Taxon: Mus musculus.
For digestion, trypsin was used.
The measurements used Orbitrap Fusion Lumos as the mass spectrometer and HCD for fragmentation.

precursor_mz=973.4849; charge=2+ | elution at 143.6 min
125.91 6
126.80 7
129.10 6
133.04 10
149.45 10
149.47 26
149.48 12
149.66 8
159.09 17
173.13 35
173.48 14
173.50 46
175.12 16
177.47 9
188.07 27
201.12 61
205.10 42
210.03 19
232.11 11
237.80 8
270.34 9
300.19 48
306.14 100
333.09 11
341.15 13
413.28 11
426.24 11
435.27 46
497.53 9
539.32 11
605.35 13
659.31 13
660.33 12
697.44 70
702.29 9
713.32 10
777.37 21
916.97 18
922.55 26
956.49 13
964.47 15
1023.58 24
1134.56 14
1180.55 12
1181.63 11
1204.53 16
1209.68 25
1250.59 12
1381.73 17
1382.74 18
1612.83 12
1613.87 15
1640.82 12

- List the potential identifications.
  SLVLQRPQTWGDC(cam)VTW
Chance of being right: 99%

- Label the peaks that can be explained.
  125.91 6 ?
126.80 7 ?
129.10 6 ?
133.04 10 imm C(cam)
149.45 10 ?
149.47 26 ?
149.48 12 ?
149.66 8 ?
159.09 17 imm W
173.13 35 a2
173.48 14 ?
173.50 46 ?
175.12 16 ?
177.47 9 ?
188.07 27 ?
201.12 61 b2
205.10 42 y1
210.03 19 ?
232.11 11 ?
237.80 8 ?
270.34 9 ?
300.19 48 b3
306.14 100 y2
333.09 11 internal GDC(cam)
341.15 13 ?
413.28 11 b4
426.24 11 ?
435.27 46 ?
497.53 9 ?
539.32 11 ?
605.35 13 b10^2
659.31 13 ?
660.33 12 ?
697.44 70 b6
702.29 9 ?
713.32 10 ?
777.37 21 ?
916.97 18 ?
922.55 26 b8
956.49 13 ?
964.47 15 parent-H2O^2
1023.58 24 b9
1134.56 14 ?
1180.55 12 ?
1181.63 11 ?
1204.53 16 ?
1209.68 25 b10
1250.59 12 ?
1381.73 17 b12
1382.74 18 b12 M+1
1612.83 12 a14
1613.87 15 ?
1640.82 12 b14

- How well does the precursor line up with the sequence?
  A theoretical m/z of 973.4831 puts the error at +1.9 ppm.

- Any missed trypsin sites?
  There are none.

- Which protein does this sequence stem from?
  Ubiquitin-like modifier-activating enzyme 1 (Uba1, Q02053), residues 694 to 709.